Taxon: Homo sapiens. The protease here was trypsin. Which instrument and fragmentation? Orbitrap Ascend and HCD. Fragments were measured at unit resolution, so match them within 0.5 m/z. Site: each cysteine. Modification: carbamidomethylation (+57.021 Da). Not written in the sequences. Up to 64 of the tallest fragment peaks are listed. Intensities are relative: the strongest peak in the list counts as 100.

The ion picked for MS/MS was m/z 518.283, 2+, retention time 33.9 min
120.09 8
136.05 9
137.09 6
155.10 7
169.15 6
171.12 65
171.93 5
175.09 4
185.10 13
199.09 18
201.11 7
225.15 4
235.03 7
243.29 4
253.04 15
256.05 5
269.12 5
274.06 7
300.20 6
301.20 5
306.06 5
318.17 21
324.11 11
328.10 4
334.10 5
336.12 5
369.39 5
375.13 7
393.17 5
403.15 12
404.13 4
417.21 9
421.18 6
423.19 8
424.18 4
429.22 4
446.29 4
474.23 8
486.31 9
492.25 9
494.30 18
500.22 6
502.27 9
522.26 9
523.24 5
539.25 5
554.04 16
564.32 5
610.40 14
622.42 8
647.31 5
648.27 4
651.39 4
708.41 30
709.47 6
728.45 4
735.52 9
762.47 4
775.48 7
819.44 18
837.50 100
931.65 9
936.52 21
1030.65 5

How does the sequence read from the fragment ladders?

Charge 2+ and m/z 518.283 put the neutral mass of the precursor at 1034.551 Da.

y ladder from the C-terminus, baseline water + proton = 19.018:
y? 155.10: +136.08 = unidentified residues
y? 318.17: +163.07 = Y
y? 417.21: +99.04 = V
y? 564.32: +147.11 = F
y? 651.39: +87.07 = S
y? 708.41: +57.02 = G
y? 837.50: +129.09 = E
y? 936.52: +99.02 = V
What remains between the final y ion and the whole peptide (MH+)? 99.04 = V

The b series is read from the N-terminus and starts from a proton (1.007):
b2 199.09: +198.08 = a gap, perhaps P + T, or V + V
b3 328.10: +129.01 = E

Partial sequence: VVEGSFVY(136.08 Da).

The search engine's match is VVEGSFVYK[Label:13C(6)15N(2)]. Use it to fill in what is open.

- K[Label:13C(6)15N(2)]: calculated 136.109, observed 136.08
The whole peptide comes to 1034.553 Da, against 1034.551 measured.

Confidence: very high, 99%
Interpreted peaks: imm. F at 120.09, imm. Y at 136.05, y1 at 155.10, a2 at 171.12, b2 at 199.09, y2 at 318.17, b3 at 328.10, y3 at 417.21, y4 at 564.32, y5 at 651.39, y6 at 708.41, y6 isotope at 709.47, y7-H2O at 819.44, y7 at 837.50, y8 at 936.52